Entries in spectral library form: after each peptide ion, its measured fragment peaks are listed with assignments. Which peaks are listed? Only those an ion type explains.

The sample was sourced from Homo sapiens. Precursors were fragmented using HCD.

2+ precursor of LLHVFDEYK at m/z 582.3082
```
#1 86.097	999 (imm(L/I))
#2 469.224	716 (y7++)
#3 110.072	630 (imm(H))
#4 199.181	435 (a2)
#5 129.102	394 (y1-H2O)
#6 147.113	386 (y1)
#7 364.233	385 (b3)
#8 310.176	350 (y2)
#9 800.381	330 (y6)
#10 701.314	320 (y5)
#11 136.076	310 (imm(Y))
#12 937.433	278 (y7)
#13 237.135	247 (int HV)
#14 84.081	237 (imm(K-NH3))
#15 120.081	223 (imm(F))
#16 130.087	190 (y1-NH3)
#17 209.140	148 (int HV-CO)
#18 499.229	96 (int HVFD)
#19 525.766	94 (y8++)
#20 421.208	87 (y3-H2O)
#21 251.150	81 (int LH)
#22 346.224	52 (b3-H2O)
#23 227.176	51 (b2)
#24 725.393	42 (b6)
#25 102.055	40 (imm(E))
```
Posterior probability: 99%